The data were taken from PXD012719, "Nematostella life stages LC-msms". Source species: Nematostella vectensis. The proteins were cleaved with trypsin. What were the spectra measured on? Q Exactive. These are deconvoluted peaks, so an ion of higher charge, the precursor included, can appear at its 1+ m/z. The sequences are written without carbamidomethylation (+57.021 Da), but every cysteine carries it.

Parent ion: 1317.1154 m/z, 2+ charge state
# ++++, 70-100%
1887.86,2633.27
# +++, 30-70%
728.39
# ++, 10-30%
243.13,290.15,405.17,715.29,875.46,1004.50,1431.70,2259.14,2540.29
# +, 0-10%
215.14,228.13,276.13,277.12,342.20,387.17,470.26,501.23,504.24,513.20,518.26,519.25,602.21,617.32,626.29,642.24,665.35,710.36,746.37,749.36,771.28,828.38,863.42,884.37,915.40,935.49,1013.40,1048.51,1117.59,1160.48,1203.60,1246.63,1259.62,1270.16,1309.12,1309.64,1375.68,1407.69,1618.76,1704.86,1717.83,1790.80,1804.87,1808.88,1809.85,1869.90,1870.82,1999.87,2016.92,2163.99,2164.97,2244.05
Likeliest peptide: LEVQFEPGDNEEEIEFPIIDDR, 0.99
Mods: none | Formula: C116H173N27O43 | Calculated mass: 2632.2181 Da | Precursor error: -0.7 ppm | Bond coverage: 16 of 21 | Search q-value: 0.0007 | Protein match: Calx-beta domain-containing protein (NEMVEDRAFT_v1g224485, A7TAF6) | Organism: Nematostella vectensis | Precursor neutral mass: 2632.216 Da
Ions assigned:
m/z 215.14: a2
m/z 228.13: internal VQ
m/z 243.13: b2
m/z 276.13: internal QF
m/z 277.12: internal FE
m/z 290.15: y2
m/z 342.20: b3
m/z 387.17: y3-H2O
m/z 405.17: y3
m/z 470.26: b4
m/z 501.23: y4-NH3
m/z 504.24: internal EVQF
m/z 513.20: internal PGDNE
m/z 518.26: y4
m/z 519.25: internal EIEF
m/z 617.32: b5
m/z 642.24: internal PGDNEE
m/z 728.39: y6
m/z 746.37: b6
m/z 875.46: y7
m/z 1004.50: y8
m/z 1117.59: y9
m/z 1246.63: y10
m/z 1375.68: y11
m/z 1618.76: y13
m/z 1790.80: y15
m/z 1870.82: y16-NH3
m/z 1887.86: y16
m/z 1999.87: y17-NH3
m/z 2016.92: y17
m/z 2163.99: y18